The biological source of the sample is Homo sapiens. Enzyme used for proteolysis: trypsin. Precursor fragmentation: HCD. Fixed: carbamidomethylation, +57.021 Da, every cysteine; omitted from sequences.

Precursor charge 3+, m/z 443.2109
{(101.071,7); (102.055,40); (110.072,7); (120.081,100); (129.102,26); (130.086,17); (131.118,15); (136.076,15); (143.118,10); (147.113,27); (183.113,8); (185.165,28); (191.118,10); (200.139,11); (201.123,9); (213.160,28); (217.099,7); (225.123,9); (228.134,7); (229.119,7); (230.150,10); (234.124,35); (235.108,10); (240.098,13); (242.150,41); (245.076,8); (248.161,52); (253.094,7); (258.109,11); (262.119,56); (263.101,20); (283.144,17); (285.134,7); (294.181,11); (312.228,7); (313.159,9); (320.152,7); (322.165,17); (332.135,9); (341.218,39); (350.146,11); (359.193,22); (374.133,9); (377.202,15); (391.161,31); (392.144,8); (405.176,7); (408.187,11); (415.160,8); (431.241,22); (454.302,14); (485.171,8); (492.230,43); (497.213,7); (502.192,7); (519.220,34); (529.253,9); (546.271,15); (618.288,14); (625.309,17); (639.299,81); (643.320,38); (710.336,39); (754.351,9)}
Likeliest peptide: NFEQVAFDETK
Estimated probability: 99%
Elemental formula: C59H86N14O21
Precursor error: +1.3 ppm
Explained intensity: 62%
Protein's organism: Homo sapiens
Measured neutral mass: 1326.611 Da
Order not shown by the fragments: N1-F2
Fragment matches: 101.071: imm. Q; 102.055: imm. E; 120.081: imm. F; 129.102: y1-H2O; 130.086: y1-NH3; 147.113: y1; 200.139: internal QV-CO; 228.134: internal QV; 230.150: y2-H2O; 234.124: a2; 235.108: internal FD-CO; 240.098: internal EQ-H2O; 245.076: internal DE; 248.161: y2; 258.109: internal EQ; 262.119: b2; 263.101: internal FD; 313.159: y8+++; 320.152: y5++; 359.193: y3-H2O; 374.133: b3-NH3; 377.202: y3; 391.161: b3; 392.144: internal FDE; 405.176: internal FEQ; 492.230: y4; 502.192: b4-NH3; 519.220: b4; 618.288: b5; 639.299: y5; 710.336: y6